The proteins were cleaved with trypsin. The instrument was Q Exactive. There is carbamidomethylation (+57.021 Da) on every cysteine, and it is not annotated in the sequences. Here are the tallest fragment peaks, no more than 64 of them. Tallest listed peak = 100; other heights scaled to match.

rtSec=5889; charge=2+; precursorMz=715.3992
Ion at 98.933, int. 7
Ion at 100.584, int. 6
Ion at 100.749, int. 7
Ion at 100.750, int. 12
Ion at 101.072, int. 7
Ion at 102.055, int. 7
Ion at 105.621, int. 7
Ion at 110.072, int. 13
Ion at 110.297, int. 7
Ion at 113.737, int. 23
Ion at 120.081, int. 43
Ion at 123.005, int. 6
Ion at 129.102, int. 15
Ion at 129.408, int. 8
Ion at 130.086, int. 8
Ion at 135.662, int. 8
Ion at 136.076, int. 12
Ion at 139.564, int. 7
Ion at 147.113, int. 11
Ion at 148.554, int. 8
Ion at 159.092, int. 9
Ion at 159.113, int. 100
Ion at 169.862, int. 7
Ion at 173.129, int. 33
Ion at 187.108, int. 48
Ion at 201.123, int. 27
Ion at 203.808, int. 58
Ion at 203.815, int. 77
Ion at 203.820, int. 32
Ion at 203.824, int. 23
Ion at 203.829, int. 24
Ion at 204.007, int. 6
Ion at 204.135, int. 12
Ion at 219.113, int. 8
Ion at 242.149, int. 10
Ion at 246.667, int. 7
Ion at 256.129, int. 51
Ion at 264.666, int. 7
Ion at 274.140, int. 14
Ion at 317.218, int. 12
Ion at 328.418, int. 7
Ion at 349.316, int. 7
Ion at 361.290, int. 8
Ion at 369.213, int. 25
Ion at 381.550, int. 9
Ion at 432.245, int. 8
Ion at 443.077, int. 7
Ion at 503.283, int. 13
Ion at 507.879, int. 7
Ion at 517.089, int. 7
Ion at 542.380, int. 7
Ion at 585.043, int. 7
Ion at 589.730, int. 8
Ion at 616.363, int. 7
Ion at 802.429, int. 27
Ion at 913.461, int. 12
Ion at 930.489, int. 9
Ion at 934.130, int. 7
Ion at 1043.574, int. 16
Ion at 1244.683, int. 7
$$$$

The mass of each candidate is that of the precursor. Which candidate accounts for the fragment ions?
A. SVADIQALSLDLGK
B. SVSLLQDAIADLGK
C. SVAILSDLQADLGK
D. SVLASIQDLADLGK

Choice B, SVSLLQDAIADLGK. Matched b and y ions by option: 5 for A, 11 for B, 6 for C and 7 for D.

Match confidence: 99%
Identified fragments: 101.072 = Q immonium, 129.102 = y1-H2O, 130.086 = y1-NH3, 147.113 = y1, 159.113 = a2, 187.108 = b2, 204.135 = y2, 256.129 = b3-H2O, 274.140 = b3, 317.218 = y3, 369.213 = b4-H2O, 432.245 = y4, 503.283 = y5, 616.363 = y6, 802.429 = y8, 913.461 = y9-NH3, 930.489 = y9, 1043.574 = y10